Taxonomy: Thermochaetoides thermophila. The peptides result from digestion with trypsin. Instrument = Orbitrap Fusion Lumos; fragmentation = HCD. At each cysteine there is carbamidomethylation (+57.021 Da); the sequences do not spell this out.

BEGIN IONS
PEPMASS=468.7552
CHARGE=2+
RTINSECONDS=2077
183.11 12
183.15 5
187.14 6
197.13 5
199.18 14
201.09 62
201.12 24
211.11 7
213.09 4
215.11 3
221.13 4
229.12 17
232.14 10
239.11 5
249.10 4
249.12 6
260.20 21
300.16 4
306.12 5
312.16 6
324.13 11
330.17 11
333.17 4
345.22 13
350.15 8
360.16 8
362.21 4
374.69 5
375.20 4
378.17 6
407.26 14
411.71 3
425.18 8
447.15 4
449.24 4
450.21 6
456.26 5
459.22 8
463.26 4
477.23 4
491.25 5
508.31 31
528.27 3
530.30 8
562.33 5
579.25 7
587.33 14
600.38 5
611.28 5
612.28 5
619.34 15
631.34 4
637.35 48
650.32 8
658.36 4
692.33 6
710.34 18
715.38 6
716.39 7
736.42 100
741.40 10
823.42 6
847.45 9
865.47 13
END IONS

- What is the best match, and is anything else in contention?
  #1 AEVETFLK (very high)

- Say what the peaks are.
  m/z 201.09: b2
m/z 201.12: int EV-CO
m/z 211.11: int EV-H2O
m/z 221.13: int TF-CO
m/z 229.12: int EV
m/z 249.12: int TF
m/z 260.20: y2
m/z 300.16: b3
m/z 312.16: int VET-H2O
m/z 330.17: int VET
m/z 360.16: int ETF-H2O
m/z 362.21: int TFL
m/z 378.17: int ETF
m/z 407.26: y3
m/z 477.23: int VETF
m/z 491.25: int ETFL
m/z 508.31: y4
m/z 619.34: y5-H2O
m/z 637.35: y5
m/z 736.42: y6
m/z 847.45: y7-H2O
m/z 865.47: y7

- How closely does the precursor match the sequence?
  From the calculated m/z, 468.7555, an error of -0.6 ppm follows.